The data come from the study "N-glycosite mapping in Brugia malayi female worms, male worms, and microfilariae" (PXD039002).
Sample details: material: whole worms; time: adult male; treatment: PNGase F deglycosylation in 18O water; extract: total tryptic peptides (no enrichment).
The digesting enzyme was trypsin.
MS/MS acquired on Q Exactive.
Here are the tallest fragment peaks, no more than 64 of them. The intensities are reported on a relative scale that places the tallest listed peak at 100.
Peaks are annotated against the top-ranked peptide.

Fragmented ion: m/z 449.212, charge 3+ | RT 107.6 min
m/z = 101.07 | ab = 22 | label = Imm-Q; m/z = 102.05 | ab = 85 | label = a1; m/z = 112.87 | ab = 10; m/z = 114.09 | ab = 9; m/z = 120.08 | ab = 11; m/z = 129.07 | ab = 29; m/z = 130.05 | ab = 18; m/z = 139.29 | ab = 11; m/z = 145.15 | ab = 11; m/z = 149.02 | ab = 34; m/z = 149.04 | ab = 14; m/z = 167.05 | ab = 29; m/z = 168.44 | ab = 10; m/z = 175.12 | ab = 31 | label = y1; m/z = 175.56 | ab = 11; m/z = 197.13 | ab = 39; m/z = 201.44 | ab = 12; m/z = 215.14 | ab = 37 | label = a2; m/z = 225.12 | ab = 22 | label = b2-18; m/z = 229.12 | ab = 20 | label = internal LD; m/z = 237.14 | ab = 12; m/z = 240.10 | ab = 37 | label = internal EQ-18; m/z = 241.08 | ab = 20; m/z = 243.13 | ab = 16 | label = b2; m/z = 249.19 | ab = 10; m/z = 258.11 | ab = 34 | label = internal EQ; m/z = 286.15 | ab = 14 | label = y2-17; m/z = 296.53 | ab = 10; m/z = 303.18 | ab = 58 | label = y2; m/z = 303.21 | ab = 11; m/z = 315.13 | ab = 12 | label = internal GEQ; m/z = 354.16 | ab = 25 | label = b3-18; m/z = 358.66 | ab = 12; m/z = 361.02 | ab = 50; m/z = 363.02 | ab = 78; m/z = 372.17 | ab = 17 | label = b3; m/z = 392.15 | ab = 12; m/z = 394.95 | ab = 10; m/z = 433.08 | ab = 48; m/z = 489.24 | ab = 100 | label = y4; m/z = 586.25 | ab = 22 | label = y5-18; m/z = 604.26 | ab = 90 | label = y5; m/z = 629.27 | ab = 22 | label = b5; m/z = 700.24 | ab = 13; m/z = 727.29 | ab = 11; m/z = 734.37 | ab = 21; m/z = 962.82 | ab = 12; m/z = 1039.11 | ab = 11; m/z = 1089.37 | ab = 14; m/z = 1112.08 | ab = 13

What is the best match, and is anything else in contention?
1. ELEQELDGEQR 99%

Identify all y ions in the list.
y1, y2, y4 and y5.

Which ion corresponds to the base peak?
m/z 489.24 is labelled y4, which refers to the last 4 residues (GEQR), charge 1+.